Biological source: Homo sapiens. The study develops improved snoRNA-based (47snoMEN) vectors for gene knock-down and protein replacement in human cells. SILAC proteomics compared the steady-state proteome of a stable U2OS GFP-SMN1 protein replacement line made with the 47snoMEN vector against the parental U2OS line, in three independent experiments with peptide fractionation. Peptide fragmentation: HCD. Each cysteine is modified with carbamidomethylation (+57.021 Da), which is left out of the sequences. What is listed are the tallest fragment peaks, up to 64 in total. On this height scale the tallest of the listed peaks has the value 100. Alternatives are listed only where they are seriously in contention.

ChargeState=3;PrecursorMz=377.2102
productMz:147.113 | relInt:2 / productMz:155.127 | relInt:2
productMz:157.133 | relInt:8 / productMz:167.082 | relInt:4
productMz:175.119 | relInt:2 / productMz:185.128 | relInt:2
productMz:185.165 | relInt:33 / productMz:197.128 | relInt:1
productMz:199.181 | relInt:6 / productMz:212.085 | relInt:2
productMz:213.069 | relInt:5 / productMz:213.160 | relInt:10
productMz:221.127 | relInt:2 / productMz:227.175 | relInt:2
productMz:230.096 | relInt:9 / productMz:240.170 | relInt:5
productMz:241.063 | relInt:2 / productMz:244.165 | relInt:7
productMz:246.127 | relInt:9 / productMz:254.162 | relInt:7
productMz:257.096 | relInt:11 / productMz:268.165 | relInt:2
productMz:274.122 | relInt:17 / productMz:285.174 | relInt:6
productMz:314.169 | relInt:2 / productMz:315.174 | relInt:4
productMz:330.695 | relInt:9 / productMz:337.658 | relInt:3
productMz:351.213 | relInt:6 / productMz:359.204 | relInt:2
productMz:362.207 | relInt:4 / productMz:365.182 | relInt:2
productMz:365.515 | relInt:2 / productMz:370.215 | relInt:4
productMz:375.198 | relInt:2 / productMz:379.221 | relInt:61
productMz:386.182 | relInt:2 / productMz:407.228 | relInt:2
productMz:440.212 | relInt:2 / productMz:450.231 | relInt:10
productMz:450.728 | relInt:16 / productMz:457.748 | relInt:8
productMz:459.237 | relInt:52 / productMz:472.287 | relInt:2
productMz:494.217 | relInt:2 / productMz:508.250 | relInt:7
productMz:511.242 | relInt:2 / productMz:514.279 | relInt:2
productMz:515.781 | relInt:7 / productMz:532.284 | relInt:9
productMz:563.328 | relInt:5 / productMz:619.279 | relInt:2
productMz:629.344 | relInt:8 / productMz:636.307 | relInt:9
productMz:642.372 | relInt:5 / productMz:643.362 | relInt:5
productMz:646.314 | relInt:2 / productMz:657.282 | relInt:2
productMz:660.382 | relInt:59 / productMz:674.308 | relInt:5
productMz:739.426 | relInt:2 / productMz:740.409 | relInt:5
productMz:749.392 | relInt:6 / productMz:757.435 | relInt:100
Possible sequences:
  VLCPPRYPK - high
PTMs: only the fixed ones; Formula: C52H84N14O12S; Theoretical neutral mass: 1128.6114 Da; Precursor error: -2.3 ppm; Protein: Chloride intracellular channel protein 1 (CLIC1, O00299); Location: 87-95
Peaks accounted for:
m/z 147.113: y1
m/z 185.165: a2
m/z 213.160: b2
m/z 244.165: y2
m/z 246.127: int(LC-CO)
m/z 254.162: int(PR)
m/z 274.122: int(LC)
m/z 330.695: y5++
m/z 351.213: int(PPR)
m/z 379.221: y6++
m/z 407.228: y3
m/z 450.728: y7-NH3++
m/z 459.237: y7++
m/z 511.242: int(CPPR)
m/z 514.279: int(PPRY)
m/z 515.781: y8++
m/z 563.328: y4
m/z 643.362: y5-NH3
m/z 660.382: y5
m/z 740.409: y6-NH3
m/z 757.435: y6